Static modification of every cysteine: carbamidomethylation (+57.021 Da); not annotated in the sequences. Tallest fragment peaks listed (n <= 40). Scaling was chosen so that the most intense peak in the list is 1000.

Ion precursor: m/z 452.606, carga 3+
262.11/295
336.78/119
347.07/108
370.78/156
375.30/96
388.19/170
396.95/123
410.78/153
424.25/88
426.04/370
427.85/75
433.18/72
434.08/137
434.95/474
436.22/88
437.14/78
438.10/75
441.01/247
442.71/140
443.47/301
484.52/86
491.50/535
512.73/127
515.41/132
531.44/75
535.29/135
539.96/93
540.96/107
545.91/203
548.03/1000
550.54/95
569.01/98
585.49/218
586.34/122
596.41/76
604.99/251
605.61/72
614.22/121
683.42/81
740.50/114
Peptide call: FNIIQPGPIKTK, 99%
Modifications: none | Explained intensity: 41% | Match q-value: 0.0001 | From protein: 2,4-dienoyl-CoA reductase [(3E)-enoyl-CoA-producing], mitochondrial (Decr1, Q9CQ62) | Neutral mass: 1354.796 Da
Annotated peaks:
ion	m/z
b2	262.11
y7++	370.78
b3	375.30
y8++	434.95
y9++	491.50
y10++	548.03
y11++	604.99
y7	740.50

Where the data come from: In terms of species, the sample is from Mus musculus. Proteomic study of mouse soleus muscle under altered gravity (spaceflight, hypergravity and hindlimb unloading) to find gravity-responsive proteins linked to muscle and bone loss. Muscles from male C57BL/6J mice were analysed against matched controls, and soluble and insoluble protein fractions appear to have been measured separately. The digesting enzyme was trypsin. Fragmentation was carried out by CID, with LTQ Orbitrap Elite as the instrument. Fragment m/z values are accurate only to about 0.5.